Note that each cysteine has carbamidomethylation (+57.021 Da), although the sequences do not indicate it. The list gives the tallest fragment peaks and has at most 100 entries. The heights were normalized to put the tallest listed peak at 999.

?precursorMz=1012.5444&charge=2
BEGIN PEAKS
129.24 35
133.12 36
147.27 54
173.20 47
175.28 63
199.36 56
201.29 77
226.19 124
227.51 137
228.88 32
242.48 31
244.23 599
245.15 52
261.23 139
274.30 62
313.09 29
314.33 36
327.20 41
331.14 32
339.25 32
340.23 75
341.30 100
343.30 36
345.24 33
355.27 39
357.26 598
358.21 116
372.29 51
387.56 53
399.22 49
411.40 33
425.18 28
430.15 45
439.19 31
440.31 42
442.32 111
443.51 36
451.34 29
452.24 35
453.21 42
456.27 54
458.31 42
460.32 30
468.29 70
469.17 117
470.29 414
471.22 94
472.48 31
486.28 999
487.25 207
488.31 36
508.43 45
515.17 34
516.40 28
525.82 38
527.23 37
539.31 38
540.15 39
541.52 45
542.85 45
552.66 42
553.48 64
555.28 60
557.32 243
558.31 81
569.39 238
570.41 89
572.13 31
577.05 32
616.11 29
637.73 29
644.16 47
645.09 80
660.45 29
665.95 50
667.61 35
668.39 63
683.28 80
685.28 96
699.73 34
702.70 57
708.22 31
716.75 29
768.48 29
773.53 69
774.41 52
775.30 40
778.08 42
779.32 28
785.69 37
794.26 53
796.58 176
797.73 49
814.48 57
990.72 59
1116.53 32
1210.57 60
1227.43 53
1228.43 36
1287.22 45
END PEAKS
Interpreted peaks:
- y1-H2O, 129.24
- y1, 147.27
- b2-H2O, 226.19
- b2, 244.23
- y2, 261.23
- b3-H2O, 339.25
- b3-NH3, 340.23
- b3, 357.26
- b3 M+1, 358.21
- y3-NH3, 372.29
- a4, 442.32
- b4-H2O, 452.24
- b4-NH3, 453.21
- y4-H2O, 468.29
- b4, 470.29
- b4 M+1, 471.22
- y4, 486.28
- y4 M+1, 487.25
- y5-H2O, 539.31
- y5, 557.32
- y5 M+1, 558.31
- b5, 569.39
- b5 M+1, 570.41
- y6-NH3, 668.39
- y6, 685.28
- y7, 814.48
Hits:
* DQLIVDLLK(+43.01)EEQAPQNK, probable, 90%
PTMs: carbamylation on K9
Monoisotopic mass: 2023.0586 Da
Backbone bonds with an ion: 10 of 16
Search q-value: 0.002
Source protein: L-lactate dehydrogenase (Ldha, Q3THB4)
Protein's organism: Mus musculus
Observed mass: 2023.074 Da
Order taken from the database: D1-Q2, D6-E10, P14-Q15

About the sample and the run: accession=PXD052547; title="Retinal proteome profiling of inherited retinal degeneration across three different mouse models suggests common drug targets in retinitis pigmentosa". Sample species: Mus musculus. Conditions of this sample: material: retina; genotype: RhoP23H/WT heterozygous; health: retinitis pigmentosa model (autosomal dominant). Peptides were generated by digestion with trypsin. Peptides were fragmented with HCD and the spectra were recorded on Orbitrap Fusion Lumos. MS2 resolution: low (0.5 m/z tolerance).